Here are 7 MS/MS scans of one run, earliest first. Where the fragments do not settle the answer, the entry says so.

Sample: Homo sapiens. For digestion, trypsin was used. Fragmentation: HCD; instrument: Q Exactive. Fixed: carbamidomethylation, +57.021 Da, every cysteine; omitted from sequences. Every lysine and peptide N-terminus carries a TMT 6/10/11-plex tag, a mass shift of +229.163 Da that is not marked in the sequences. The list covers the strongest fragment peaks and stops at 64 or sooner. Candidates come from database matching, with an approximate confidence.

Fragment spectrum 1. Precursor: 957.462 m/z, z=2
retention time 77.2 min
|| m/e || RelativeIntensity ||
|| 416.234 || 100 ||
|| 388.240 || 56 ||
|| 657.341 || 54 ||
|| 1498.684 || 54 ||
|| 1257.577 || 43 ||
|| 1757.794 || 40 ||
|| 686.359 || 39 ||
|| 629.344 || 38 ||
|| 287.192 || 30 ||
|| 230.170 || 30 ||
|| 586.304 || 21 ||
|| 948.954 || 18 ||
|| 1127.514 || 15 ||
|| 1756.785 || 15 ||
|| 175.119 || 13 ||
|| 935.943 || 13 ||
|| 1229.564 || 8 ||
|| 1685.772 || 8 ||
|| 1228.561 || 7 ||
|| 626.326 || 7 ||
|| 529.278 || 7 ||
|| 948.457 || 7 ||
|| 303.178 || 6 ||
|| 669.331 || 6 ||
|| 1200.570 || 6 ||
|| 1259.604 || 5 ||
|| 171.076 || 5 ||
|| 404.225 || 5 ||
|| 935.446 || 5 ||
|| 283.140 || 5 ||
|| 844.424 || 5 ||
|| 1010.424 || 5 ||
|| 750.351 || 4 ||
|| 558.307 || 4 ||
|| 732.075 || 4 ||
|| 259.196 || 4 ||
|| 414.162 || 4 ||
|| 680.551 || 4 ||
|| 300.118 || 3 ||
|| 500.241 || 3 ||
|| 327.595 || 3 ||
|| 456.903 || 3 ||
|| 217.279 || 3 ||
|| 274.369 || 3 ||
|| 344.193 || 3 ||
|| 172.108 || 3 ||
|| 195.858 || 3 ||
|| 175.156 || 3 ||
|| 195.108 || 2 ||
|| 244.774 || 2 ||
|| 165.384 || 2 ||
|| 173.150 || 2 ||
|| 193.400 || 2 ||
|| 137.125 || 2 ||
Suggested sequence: GEP(ox)GAP(ox)GENGTPGQTGAR, 75%
Precursor neutral mass: 1912.909 Da
Labelled peaks: 171.076 -> int. P(ox)G | 175.119 -> y1 | 230.170 -> whole tag | 259.196 -> a1 | 283.140 -> int. PGQ | 287.192 -> b1 | 300.118 -> int. EP(ox)G | 303.178 -> y3 | 388.240 -> a2 | 404.225 -> y4 | 414.162 -> int. P(ox)GEN | 416.234 -> b2 | 529.278 -> b3 | 558.307 -> a4 | 586.304 -> b4 | 629.344 -> a5 | 657.341 -> b5 | 669.331 -> y7-NH3 | 686.359 -> y7 | 844.424 -> y9 | 948.457 -> parent-H2O++ | 948.954 -> parent-NH3++ | 1127.514 -> b10 | 1200.570 -> a11 | 1228.561 -> b11 | 1229.564 -> b11 isotope | 1257.577 -> y13 | 1498.684 -> y16

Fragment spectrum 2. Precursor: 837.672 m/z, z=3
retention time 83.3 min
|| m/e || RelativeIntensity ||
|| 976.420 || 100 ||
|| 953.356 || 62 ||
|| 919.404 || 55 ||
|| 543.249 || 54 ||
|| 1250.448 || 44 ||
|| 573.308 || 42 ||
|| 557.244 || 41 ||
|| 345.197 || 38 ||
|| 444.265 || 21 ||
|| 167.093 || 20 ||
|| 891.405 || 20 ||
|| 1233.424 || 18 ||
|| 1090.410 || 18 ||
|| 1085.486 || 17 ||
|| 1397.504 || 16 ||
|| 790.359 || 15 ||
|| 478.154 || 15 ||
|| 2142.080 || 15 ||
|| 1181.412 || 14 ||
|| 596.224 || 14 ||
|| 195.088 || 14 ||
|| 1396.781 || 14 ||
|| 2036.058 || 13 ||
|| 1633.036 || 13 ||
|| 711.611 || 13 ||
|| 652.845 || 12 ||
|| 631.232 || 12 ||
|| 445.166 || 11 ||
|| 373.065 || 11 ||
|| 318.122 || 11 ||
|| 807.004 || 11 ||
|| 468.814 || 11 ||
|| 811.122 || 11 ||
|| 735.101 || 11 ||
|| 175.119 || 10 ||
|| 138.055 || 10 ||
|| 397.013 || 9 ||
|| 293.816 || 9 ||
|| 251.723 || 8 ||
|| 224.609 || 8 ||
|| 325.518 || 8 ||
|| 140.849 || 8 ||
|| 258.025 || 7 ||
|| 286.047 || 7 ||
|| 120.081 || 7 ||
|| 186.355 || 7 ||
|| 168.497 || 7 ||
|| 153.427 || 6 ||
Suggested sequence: DVECGEGHFCHDNQTCCR isolated at M+1, 99%
Share of listed intensity explained: 65% | Protein's organism: Homo sapiens | Precursor neutral mass: 2509.994 Da (M+1 peak)
Labelled peaks: 120.081 -> F immonium | 167.093 -> int. GH-CO | 175.119 -> y1 | 195.088 -> int. GH | 318.122 -> y2-NH3 | 345.197 -> b1 | 444.265 -> b2 | 445.166 -> int. HFC | 478.154 -> y3-NH3 | 557.244 -> b8++ | 573.308 -> b3 | 596.224 -> y4 | 790.359 -> b5 | 891.405 -> a6 | 919.404 -> b6 | 953.356 -> y7 | 976.420 -> b7 | 1090.410 -> y8 | 1233.424 -> y9-NH3 | 1250.448 -> y9 | 1397.504 -> y10

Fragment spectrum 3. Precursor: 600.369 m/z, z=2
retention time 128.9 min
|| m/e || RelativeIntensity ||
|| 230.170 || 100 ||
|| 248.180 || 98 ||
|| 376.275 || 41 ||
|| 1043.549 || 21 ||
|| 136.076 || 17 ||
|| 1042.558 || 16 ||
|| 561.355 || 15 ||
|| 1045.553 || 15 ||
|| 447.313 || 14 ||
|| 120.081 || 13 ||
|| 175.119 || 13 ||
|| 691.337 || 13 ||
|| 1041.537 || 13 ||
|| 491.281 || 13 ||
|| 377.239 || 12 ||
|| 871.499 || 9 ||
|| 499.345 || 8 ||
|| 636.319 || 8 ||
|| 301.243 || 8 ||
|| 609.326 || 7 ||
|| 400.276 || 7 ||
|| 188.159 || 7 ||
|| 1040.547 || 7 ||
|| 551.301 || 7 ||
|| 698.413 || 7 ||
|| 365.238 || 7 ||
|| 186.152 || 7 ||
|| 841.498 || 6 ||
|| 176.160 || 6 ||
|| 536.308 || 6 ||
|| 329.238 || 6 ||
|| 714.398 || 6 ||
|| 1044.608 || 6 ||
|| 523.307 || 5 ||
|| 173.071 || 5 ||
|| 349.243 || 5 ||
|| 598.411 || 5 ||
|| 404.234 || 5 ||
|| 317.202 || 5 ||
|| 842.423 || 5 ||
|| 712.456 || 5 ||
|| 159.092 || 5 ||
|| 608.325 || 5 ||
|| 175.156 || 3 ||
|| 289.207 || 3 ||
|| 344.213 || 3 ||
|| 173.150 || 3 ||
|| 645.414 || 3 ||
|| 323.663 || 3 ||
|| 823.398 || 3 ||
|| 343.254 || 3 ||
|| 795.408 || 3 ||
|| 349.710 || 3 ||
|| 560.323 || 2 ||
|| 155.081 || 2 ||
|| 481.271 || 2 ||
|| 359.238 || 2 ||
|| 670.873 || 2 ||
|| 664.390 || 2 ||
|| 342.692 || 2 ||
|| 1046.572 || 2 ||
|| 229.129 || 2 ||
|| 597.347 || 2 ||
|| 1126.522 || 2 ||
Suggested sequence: VAVVNQ(deam)IAR, 80%
Precursor neutral mass: 1198.723 Da
Labelled peaks: 175.119 -> y1 | 229.129 -> y2-NH3 | 230.170 -> whole tag | 301.243 -> a1 | 329.238 -> b1 | 359.238 -> y3 | 400.276 -> b2 | 499.345 -> b3 | 598.411 -> b4 | 712.456 -> b5 | 841.498 -> b6 | 871.499 -> y8

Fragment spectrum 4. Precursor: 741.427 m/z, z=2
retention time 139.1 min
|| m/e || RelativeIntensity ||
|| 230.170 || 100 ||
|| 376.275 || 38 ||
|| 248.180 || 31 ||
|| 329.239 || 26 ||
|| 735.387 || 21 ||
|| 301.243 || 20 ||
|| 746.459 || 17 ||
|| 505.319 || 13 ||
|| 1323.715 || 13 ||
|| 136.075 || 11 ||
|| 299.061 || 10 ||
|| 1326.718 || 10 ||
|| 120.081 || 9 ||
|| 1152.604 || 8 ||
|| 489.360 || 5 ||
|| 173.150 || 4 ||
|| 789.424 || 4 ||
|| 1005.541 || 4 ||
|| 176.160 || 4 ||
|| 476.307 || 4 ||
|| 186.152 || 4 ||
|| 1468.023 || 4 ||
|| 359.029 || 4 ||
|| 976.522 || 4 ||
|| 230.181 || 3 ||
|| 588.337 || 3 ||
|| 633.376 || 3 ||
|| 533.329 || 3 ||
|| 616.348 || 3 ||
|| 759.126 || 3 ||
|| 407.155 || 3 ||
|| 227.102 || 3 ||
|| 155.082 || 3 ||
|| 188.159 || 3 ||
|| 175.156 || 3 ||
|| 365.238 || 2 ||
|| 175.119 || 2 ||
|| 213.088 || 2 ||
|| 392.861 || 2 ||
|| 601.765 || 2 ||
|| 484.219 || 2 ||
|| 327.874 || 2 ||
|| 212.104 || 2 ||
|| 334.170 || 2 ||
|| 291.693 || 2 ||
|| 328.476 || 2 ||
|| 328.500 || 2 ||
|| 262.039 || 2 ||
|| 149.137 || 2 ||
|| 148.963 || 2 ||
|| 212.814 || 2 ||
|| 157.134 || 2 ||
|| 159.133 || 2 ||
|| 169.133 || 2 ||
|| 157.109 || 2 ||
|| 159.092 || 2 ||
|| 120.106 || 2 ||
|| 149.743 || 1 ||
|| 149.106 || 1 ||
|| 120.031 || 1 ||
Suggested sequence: VQMM(ox)LQEK isolated at M+1, 90%
Share of listed intensity explained: 53% | Protein's organism: Homo sapiens | Precursor neutral mass: 1480.839 Da (M+1 peak)
Labelled peaks: 230.170 -> whole tag | 301.243 -> a1 | 329.239 -> b1 | 376.275 -> y1 | 505.319 -> y2 | 588.337 -> b3 | 616.348 -> y3-NH3 | 633.376 -> y3 | 746.459 -> y4 | 976.522 -> b6 | 1152.604 -> y7

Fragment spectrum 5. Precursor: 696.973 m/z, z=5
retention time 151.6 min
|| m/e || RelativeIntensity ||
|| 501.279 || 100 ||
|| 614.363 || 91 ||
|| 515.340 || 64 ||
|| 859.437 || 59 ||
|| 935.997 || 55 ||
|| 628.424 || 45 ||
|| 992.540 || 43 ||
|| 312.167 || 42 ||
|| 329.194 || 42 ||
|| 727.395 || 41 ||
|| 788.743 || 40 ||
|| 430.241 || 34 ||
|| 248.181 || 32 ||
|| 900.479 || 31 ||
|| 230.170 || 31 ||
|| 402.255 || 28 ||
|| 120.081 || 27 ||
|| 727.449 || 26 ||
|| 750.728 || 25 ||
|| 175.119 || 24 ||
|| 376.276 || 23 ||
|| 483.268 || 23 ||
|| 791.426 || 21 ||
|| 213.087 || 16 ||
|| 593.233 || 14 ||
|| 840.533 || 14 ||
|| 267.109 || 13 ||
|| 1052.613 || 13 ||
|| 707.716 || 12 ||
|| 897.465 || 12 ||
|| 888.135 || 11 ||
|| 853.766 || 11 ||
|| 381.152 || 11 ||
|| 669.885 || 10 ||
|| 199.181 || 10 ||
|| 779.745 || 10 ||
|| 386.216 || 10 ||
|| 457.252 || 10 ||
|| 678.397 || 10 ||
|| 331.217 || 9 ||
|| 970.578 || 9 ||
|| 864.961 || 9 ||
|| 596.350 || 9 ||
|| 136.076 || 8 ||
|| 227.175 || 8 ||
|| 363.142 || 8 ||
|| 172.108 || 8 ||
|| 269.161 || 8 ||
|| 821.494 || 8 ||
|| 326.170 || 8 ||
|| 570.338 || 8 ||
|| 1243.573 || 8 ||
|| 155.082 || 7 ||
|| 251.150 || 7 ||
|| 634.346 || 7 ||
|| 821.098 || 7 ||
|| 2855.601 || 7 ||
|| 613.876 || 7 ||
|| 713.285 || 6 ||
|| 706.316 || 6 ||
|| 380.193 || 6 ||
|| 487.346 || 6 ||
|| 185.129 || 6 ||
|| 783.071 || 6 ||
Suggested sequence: TALILGGDRM(ox)EDQFAALHENPDIIIATPGR isolated at M+1, 85%
Share of listed intensity explained: 56% | Protein's organism: Homo sapiens | Precursor neutral mass: 3479.829 Da (M+1 peak)
Labelled peaks: 120.081 -> F immonium | 155.082 -> int. PG | 175.119 -> y1 | 185.129 -> int. AL | 199.181 -> int. LI-CO | 213.087 -> int. PD | 227.175 -> int. LI | 230.170 -> whole tag | 251.150 -> int. LH | 267.109 -> int. HE | 312.167 -> y3-NH3 | 326.170 -> int. PDI | 329.194 -> y3 | 331.217 -> b1 | 363.142 -> int. HEN-H2O | 380.193 -> int. LHE | 381.152 -> int. HEN | 402.255 -> b2 | 430.241 -> y4 | 483.268 -> y5-H2O | 487.346 -> a3 | 501.279 -> y5 | 515.340 -> b3 | 596.350 -> y6-H2O | 614.363 -> y6 | 628.424 -> b4 | 727.449 -> y7 | 840.533 -> y8 | 970.578 -> b8 | 1052.613 -> y10

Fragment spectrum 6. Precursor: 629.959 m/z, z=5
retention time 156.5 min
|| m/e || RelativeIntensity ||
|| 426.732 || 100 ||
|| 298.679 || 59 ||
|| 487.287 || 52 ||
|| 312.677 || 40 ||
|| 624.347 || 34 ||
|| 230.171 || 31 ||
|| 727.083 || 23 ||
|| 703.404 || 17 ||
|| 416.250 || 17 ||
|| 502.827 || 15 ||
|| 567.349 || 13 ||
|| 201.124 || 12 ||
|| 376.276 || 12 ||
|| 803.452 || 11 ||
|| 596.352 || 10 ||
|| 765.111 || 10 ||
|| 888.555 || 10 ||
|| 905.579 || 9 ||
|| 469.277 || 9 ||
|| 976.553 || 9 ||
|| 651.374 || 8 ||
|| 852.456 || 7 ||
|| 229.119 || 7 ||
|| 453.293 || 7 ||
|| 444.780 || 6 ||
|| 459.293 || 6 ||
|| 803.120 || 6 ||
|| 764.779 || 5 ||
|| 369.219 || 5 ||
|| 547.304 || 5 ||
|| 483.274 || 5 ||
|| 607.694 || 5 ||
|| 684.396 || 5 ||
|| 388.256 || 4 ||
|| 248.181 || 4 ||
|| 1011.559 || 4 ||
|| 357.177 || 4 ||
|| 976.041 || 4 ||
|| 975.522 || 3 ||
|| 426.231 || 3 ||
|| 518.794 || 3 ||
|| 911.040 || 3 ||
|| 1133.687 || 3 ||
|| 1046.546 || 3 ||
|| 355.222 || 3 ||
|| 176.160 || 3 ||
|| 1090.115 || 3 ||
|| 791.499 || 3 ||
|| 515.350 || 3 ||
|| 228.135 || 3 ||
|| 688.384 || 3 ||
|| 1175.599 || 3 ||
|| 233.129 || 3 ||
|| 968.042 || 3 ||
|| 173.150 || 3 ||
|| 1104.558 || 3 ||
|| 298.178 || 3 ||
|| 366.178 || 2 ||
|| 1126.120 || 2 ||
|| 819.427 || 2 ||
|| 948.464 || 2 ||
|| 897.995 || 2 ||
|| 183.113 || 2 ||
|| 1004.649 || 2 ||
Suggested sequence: WAHLDIAGVMTNKDEVPYLRK isolated at M+2, 99%
Share of listed intensity explained: 83% | Protein's organism: Homo sapiens | Precursor neutral mass: 3144.759 Da (M+2 peak)
Labelled peaks: 201.124 -> int. LD-CO | 228.135 -> int. AGV | 229.119 -> int. LD | 230.171 -> whole tag | 312.677 -> b3++ | 357.177 -> int. DIAG | 366.178 -> int. HLD | 369.219 -> b4++ | 376.276 -> y1 | 388.256 -> a1 | 416.250 -> b1 | 426.732 -> b5++ | 444.780 -> y5-NH3++ | 453.293 -> y5++ | 459.293 -> a2 | 469.277 -> b2-H2O | 483.274 -> b6++ | 487.287 -> b2 | 502.827 -> y6++ | 515.350 -> y2-NH3 | 518.794 -> b7++ | 547.304 -> b8++ | 567.349 -> y7++ | 596.352 -> a3 | 607.694 -> y11+++ | 624.347 -> b3 | 651.374 -> y12+++ | 684.396 -> y13+++ | 688.384 -> int. TNKD | 703.404 -> y14+++ | 727.083 -> y15+++ | 764.779 -> y16+++ | 765.111 -> y16+++ isotope | 791.499 -> y4-NH3 | 803.120 -> y17+++ | 803.452 -> y17+++ isotope | 852.456 -> b5 | 888.555 -> y5-NH3 | 905.579 -> y5 | 911.040 -> y11++ | 968.042 -> y12-NH3++ | 976.553 -> y12++ | 1004.649 -> y6 | 1090.115 -> y15++ | 1133.687 -> y7

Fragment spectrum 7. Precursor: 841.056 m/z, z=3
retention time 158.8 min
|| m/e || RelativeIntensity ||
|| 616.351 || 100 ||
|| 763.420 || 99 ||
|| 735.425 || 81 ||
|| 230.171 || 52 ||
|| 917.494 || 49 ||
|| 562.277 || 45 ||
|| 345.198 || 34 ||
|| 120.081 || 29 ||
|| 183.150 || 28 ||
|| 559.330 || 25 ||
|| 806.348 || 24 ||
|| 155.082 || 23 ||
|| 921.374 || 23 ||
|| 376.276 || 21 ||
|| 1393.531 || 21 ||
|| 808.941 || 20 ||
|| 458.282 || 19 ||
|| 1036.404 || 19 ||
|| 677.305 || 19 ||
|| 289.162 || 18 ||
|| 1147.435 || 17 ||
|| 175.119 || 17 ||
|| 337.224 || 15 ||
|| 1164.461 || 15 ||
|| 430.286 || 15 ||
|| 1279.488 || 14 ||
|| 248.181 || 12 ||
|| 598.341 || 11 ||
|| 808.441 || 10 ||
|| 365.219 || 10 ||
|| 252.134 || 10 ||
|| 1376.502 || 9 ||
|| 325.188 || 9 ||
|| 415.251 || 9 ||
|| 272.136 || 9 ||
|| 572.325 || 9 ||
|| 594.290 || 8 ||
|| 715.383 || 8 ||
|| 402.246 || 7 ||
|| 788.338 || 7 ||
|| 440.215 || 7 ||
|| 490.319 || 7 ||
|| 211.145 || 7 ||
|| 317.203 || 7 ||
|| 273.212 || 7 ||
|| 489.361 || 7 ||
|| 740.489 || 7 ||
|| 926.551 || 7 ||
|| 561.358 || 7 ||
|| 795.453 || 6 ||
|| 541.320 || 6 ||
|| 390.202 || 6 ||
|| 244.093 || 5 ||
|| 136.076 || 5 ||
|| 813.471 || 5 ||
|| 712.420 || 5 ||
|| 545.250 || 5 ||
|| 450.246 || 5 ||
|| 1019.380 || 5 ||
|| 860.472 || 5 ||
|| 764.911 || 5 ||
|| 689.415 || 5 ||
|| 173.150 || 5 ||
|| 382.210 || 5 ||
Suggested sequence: DLTGFPGPLNDQDN(deam)EDCINR isolated at M+1, 90%
Share of listed intensity explained: 83% | Protein's organism: Homo sapiens | Precursor neutral mass: 2520.146 Da (M+1 peak)
Labelled peaks: 120.081 -> F immonium | 155.082 -> int. PG | 175.119 -> y1 | 183.150 -> int. PL-CO | 211.145 -> int. PL | 230.171 -> whole tag | 244.093 -> int. DQ | 252.134 -> int. PGP | 272.136 -> y2-NH3 | 289.162 -> y2 | 317.203 -> a1 | 325.188 -> int. PLN | 345.198 -> b1 | 365.219 -> int. PGPL | 382.210 -> int. GPLN | 402.246 -> y3 | 430.286 -> a2 | 440.215 -> int. PLND | 458.282 -> b2 | 541.320 -> b3-H2O | 545.250 -> y4-NH3 | 559.330 -> b3 | 562.277 -> y4 | 594.290 -> int. PGPLND | 598.341 -> b4-H2O | 616.351 -> b4 | 677.305 -> y5 | 735.425 -> a5 | 763.420 -> b5 | 788.338 -> y6-H2O | 806.348 -> y6 | 860.472 -> b6 | 917.494 -> b7 | 921.374 -> y7 | 1019.380 -> y8-NH3 | 1036.404 -> y8 | 1147.435 -> y9-NH3 | 1164.461 -> y9 | 1279.488 -> y10 | 1376.502 -> y11-NH3 | 1393.531 -> y11